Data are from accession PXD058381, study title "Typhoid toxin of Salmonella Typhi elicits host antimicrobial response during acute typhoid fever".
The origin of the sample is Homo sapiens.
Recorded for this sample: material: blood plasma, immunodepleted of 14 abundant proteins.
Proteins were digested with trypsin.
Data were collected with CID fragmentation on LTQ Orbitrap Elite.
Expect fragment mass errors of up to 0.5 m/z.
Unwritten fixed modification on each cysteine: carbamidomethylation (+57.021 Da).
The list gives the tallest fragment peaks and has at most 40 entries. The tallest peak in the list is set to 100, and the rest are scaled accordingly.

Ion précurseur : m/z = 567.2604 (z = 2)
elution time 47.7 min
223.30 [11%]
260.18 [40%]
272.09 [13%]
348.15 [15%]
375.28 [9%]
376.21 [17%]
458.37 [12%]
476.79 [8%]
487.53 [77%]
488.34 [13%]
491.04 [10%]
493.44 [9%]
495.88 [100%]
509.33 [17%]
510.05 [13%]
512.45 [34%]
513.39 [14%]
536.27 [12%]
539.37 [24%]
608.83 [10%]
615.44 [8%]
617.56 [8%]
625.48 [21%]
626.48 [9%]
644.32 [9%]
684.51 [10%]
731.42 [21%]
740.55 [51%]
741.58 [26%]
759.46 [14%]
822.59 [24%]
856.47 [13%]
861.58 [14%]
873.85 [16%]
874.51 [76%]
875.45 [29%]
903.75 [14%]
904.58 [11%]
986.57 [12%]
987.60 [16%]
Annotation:
260.18	y2
375.28	y3
512.45	y4
625.48	y5
740.55	y6
903.75	y7
495.88	y8++
509.33	b4
759.46	b6
874.51	b7
987.60	b8
376.21	b3-H2O
856.47	b7-H2O
731.42	a6
513.39	y4 iso1
626.48	y5 iso1
741.58	y6 iso1
875.45	b7 iso1
Peptide: [Formyl]-DSYDLHDLK
Confidence: 80%
Other contenders: DS[Formyl]YDLHDLK 5%
Localization is not certain.
Measured neutral mass: 1132.506 Da